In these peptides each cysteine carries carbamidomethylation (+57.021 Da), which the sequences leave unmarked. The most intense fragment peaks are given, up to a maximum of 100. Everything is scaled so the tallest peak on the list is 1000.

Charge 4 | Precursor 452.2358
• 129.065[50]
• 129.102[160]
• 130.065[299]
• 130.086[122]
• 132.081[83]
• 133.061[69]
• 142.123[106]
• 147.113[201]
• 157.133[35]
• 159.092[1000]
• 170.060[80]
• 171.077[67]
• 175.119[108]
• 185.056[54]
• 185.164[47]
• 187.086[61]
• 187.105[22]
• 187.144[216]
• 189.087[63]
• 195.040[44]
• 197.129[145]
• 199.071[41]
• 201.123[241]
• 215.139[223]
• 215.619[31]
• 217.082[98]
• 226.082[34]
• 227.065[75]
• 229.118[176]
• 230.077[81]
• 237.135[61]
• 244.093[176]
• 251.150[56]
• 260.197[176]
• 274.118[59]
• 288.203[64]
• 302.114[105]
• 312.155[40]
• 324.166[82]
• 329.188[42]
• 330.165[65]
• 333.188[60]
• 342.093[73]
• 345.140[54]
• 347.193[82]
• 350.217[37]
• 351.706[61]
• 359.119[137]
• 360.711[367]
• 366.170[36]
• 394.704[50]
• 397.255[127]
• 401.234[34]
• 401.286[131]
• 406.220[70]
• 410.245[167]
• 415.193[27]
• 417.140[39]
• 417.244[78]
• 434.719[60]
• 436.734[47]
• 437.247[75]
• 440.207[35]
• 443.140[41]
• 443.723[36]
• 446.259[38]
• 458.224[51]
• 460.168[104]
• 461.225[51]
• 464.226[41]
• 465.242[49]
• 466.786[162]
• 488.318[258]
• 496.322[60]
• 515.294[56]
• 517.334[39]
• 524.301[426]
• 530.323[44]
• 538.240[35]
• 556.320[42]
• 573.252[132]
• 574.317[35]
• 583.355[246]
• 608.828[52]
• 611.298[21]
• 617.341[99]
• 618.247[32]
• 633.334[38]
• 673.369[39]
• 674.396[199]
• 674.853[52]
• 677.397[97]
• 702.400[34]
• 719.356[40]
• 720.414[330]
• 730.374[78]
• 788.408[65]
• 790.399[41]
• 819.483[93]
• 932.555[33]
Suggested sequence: ITDQDWDLVHSVHLK - 99%
Mods: none
Chemical formula: C81H124N22O25
From protein: Peroxisomal multifunctional enzyme type 2 (PSYICH_LOCUS8535, A0A9P0GF57)
Residues: 110-124
Order taken from the database: I1-T2
Fragment annotation: 129.10: y1-18 | 130.09: y1-17 | 147.11: y1 | 159.09: imm W | 187.14: a2 | 189.09: int. TD-28 | 197.13: b2-18 | 199.07: int. TD-18 | 201.12: int. DL-28 | 215.14: b2 | 217.08: int. TD | 229.12: int. DL | 237.14: int. VH | 244.09: int. DQ | 251.15: int. HL | 260.20: y2 | 274.12: int. DW-28 | 302.11: int. DW | 312.16: b3-18 | 324.17: int. VHS | 330.17: b3 | 345.14: int. TDQ | 350.22: int. LVH | 351.71: y6-18^2+ | 359.12: int. DQD | 360.71: y6^2+ | 397.26: y3 | 410.25: y7^2+ | 417.14: int. DWD | 437.25: int. LVHS | 458.22: b4 | 460.17: int. TDQD | 461.23: int. HSVH | 465.24: int. DLVH | 466.79: y8^2+ | 496.32: y4 | 515.29: y9-18^2+ | 524.30: y9^2+ | 573.25: b5 | 583.36: y5 | 608.83: y10-17^2+ | 617.34: y10^2+ | 674.85: y11^2+ | 702.40: y6-18 | 720.41: y6 | 730.37: y12-17^2+ | 819.48: y7

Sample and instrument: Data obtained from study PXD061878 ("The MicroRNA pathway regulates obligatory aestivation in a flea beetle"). Sample from Psylliodes chrysocephalus. Experimental condition: material: whole body, adult females (pool of 4). Digest: trypsin. The peptide ions were fragmented by HCD; the mass spectrometer was Q Exactive.